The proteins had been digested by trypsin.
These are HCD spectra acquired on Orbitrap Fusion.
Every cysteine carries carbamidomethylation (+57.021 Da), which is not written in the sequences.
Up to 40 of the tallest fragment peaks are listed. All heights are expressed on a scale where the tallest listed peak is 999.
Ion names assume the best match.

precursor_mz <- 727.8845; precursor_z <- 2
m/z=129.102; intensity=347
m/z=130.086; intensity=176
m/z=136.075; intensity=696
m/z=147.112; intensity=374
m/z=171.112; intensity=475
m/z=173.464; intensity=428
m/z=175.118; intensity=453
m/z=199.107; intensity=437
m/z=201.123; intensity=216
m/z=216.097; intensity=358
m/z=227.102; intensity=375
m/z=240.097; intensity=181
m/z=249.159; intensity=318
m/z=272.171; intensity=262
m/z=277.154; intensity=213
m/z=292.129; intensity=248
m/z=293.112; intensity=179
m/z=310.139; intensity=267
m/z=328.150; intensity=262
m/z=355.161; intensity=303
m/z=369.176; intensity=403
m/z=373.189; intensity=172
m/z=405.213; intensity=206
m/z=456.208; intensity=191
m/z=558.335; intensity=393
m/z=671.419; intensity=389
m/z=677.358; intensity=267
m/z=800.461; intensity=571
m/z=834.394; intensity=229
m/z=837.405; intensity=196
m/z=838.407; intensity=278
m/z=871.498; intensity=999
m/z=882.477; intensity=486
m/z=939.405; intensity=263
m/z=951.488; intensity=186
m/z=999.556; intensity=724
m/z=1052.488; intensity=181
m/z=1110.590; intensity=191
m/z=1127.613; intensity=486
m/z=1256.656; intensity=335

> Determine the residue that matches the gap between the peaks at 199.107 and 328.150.
Taking the difference yields 129.043, in agreement with glutamate (E), residue mass 129.043.

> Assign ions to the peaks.
a2 171.112, y1 175.118, b2 199.107, int PE 227.102, b3-18 310.139, b3 328.150, int PEQ 355.161, b4 456.208, y5 558.335, y6 671.419, y12^2+ 677.358, y7 800.461, y8 871.498, y9 999.556, y10-17 1110.590, y10 1127.613, y11 1256.656

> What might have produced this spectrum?
TPEQQAELANVVR [0.99]

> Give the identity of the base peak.
The peak at m/z 871.498 is y8: the last 8 residues (AELANVVR), charge 1+.

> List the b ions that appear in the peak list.
b2, b3 and b4.

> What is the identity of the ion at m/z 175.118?
m/z 175.118 is assigned as y1, that is, the last residue (R), charge 1+.

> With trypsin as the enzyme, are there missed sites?
None were missed.